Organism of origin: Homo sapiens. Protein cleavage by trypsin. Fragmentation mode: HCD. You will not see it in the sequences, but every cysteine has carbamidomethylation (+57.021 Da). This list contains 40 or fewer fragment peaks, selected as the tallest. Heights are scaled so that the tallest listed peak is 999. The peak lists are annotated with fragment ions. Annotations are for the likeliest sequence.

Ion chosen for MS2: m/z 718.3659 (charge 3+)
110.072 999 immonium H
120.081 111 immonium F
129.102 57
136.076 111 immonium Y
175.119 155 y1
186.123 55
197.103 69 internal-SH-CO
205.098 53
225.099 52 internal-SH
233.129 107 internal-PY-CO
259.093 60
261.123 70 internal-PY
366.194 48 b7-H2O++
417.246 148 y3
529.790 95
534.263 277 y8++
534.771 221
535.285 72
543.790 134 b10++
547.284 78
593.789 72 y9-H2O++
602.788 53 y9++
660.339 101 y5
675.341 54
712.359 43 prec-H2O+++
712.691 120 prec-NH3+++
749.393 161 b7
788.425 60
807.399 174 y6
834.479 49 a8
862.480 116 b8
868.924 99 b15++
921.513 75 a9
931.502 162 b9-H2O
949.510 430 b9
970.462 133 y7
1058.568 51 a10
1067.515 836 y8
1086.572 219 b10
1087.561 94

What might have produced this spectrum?
RISAYSALSHPYFQDLER (very high)